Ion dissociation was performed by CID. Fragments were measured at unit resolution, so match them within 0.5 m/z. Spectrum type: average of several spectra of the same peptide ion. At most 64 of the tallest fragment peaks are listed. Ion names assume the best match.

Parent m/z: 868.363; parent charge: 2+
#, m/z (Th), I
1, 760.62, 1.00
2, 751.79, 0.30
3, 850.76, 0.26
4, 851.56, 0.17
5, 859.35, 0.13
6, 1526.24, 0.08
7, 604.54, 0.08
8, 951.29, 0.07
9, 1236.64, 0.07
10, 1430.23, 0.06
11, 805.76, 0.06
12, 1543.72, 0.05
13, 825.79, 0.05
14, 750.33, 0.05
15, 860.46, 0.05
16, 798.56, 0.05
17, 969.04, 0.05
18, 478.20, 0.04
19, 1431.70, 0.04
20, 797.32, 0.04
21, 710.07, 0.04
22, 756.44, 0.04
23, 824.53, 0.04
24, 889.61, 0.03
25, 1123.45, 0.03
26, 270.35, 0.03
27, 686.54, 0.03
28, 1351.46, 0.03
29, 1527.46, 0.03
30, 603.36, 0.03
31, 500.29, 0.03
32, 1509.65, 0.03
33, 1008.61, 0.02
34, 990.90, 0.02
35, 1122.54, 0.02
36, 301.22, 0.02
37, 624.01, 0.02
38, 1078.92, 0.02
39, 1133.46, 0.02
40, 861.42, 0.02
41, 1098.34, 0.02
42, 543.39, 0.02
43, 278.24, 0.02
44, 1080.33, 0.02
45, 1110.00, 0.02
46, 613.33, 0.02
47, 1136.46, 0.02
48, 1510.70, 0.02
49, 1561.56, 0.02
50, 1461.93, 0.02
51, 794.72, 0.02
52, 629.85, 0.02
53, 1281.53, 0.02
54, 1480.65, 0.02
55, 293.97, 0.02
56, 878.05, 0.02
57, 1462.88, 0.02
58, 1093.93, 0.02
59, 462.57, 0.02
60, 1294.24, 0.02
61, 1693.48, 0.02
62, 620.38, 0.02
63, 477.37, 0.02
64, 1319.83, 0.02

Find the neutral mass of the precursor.
Taking the proton mass 1.00728 off the m/z and then multiplying by 2 gives 1734.711 Da.

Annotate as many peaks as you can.
270.35 y2-H2O+
500.29 b5+
603.36 y5+
750.33 y6+
751.79 y13-H2O++ or y13-NH3++
760.62 y13++
859.35 precursor-H2O++
1008.61 y8+
1122.54 y9+
1236.64 y10+
1351.46 y11+
1543.72 b14-H2O+
1561.56 b14+

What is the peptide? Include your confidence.
ESPADNNEEM(+15.99)SNNIR
Chance of being right: 0.99
Alternative assignments: none

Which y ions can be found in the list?
y5, y6, y8, y9, y10, y11 and y13.

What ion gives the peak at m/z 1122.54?
The peak at m/z 1122.54 is assigned to y9+, which represents the last 9 residues (NEEMSNNIR), charge 1+.

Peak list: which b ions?
b5 and b14.